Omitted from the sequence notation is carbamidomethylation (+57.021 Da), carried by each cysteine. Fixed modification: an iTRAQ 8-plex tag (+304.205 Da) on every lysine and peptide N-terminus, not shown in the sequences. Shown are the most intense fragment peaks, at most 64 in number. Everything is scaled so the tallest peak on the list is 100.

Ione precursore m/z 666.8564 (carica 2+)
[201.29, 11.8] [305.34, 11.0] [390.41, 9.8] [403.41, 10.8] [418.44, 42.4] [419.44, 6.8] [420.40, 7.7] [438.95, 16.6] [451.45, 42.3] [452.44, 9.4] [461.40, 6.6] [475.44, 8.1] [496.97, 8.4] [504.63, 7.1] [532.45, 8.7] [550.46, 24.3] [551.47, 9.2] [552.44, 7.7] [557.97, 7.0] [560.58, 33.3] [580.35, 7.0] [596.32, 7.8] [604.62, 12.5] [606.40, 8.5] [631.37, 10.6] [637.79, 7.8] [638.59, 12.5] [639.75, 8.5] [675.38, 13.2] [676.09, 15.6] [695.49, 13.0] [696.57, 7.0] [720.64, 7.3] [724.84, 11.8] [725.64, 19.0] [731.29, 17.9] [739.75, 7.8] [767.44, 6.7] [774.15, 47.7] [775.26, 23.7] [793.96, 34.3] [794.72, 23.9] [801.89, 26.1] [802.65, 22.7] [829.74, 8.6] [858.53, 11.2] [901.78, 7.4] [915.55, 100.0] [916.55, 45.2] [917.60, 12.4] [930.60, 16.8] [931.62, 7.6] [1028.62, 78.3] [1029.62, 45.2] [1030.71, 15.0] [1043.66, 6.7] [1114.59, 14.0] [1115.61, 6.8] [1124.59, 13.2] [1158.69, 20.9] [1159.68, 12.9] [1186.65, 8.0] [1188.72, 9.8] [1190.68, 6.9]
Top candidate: IGYYEIDR
Assignment confidence: firm
Intensity explained: 31%
Bonds covered: 7 of 7
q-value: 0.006
From protein: Serine/threonine-protein kinase SIK3 (Sik3, M0RD40)
Position in protein: 63-70
Order not shown by the fragments: none
Peak labels: 390.41 -> a1 | 403.41 -> y3 | 418.44 -> b1 | 419.44 -> b1+i | 475.44 -> b2 | 532.45 -> y4 | 638.59 -> b3 | 695.49 -> y5 | 696.57 -> y5+i | 858.53 -> y6 | 915.55 -> y7 | 916.55 -> y7+i | 930.60 -> b5 | 931.62 -> b5+i | 1043.66 -> b6 | 1158.69 -> b7 | 1159.68 -> b7+i

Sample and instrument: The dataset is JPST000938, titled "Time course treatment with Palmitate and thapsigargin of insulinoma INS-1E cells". Material from Rattus rattus was analysed. Recorded for this sample: material: INS-1E insulinoma cells; strain: INS-1E. The protease used was trypsin. The measurements used LTQ Orbitrap Velos as the mass spectrometer and CID for fragmentation. Fragments were measured at unit resolution, so match them within 0.5 m/z.